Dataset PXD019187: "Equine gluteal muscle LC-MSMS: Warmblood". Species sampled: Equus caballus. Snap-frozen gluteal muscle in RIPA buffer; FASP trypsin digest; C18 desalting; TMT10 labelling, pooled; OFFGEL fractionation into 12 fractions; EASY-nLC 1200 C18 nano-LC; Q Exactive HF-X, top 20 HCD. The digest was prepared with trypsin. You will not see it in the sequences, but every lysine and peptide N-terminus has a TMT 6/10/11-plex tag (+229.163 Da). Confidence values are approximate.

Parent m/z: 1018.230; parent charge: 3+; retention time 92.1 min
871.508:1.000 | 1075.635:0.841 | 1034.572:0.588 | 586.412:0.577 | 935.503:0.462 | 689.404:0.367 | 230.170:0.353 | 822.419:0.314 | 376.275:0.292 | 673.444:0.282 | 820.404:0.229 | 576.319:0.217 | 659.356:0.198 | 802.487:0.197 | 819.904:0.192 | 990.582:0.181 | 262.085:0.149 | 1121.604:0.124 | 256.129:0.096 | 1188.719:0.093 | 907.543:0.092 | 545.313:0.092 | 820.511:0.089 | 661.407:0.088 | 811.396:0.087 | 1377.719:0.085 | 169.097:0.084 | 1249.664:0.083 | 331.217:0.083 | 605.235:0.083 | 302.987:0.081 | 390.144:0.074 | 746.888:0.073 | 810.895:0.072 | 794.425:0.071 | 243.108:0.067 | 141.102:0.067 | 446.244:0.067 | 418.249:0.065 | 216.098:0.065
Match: ESVNYLVSQQNM[+15.9949]LLIPASFSPLK (0.99)
Formula: C133[13C]8H228N30[15N]2O40S | Theoretical neutral mass: 3051.6720 Da | Backbone bonds with an ion: 16 of 22 | Residues whose order the peaks leave open: E1-S2, N11-L14, P16-A17, P21-L22
Identified fragments:
| m/z | ion |
|---|---|
| 376.275 | y1 |
| 586.412 | y3 |
| 673.444 | y4 |
| 820.511 | y5 |
| 907.543 | y6 |
| 1075.635 | y8 |
| 1188.719 | y9 |
| 446.244 | b2 |
| 545.313 | b3 |
| 659.356 | b4 |
| 822.419 | b5 |
| 935.503 | b6 |
| 1034.572 | b7 |
| 1121.604 | b8 |
| 1249.664 | b9 |
| 1377.719 | b10 |
| 331.217 | a1 |
| 418.249 | a2 |
| 794.425 | a5 |
| 141.102 | int PA-CO |
| 169.097 | int PA |
| 216.098 | int SQ |
| 243.108 | int QN |
| 256.129 | int PAS |
| 262.085 | int NM[+15.9949] |
| 390.144 | int QNM[+15.9949] |
| 230.170 | cleaved tag |